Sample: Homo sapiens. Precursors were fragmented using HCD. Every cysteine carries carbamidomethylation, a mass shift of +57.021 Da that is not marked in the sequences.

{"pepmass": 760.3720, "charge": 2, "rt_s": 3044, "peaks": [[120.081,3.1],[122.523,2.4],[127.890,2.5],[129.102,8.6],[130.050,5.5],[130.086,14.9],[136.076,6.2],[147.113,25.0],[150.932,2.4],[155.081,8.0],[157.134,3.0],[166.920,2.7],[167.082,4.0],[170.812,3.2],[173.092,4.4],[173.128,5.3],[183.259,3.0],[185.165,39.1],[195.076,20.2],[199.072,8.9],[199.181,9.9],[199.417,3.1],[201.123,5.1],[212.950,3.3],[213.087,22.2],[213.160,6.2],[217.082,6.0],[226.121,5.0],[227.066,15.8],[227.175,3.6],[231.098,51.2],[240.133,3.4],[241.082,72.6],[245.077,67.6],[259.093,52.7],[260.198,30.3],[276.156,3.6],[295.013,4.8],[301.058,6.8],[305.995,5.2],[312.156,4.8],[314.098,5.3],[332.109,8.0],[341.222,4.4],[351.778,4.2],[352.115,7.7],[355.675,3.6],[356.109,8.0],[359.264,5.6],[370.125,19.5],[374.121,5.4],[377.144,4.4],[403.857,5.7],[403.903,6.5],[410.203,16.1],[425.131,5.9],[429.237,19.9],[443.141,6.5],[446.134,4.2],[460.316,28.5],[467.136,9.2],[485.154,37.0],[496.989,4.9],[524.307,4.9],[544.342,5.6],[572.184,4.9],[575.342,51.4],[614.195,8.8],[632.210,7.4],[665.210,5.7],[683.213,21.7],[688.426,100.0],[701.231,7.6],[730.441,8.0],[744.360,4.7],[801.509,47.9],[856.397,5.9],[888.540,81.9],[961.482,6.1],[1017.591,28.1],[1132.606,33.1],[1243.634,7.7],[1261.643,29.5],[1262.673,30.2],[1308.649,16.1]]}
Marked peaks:
- y1 +K, 147.113
- y2 +I, 260.198
- y3 +V, 359.264
- y4 +T, 460.316
- y5 +D, 575.342
- y6 +L, 688.426
- y7 +I, 801.509
- y8 +S, 888.540
- y9 +E, 1017.591
- y10 +D, 1132.606
- y11 +E, 1261.643
- b2 +EE, 259.093
- b5 +EDE, 632.210
- y1-H2O, 129.102
- y1-NH3, 130.086
- y11-H2O, 1243.634
- b2-H2O, 241.082
- b3-H2O, 370.125
- b4-H2O, 485.154
- b5-H2O, 614.195
- b6-H2O, 701.231
- a2, 231.098
- SI-CO internal, 173.128
- VI-CO internal, 185.165
- ES-H2O internal, 199.072
- IL-CO internal, 199.181
- SI internal, 201.123
- VI internal, 213.160
- ES internal, 217.082
- ED-H2O internal, 227.066
- IL internal, 227.175
- ED internal, 245.077
- DES-H2O internal, 314.098
- DES internal, 332.109
- EED-H2O internal, 356.109
- EED internal, 374.121
- SILD internal, 429.237
First choice: EEEDESILDTVIK
Match probability: 99%
Chemical formula: C64H106N14O28
Calculated mass: 1518.7301 Da
Precursor mass error: -0.4 ppm
Explained intensity: 75%
Cleavages seen: 11 of 12
Source protein: Complexin-1 (CPLX1, O14810)
Organism: Homo sapiens
Measured neutral mass: 1518.729 Da
Order not shown by the fragments: none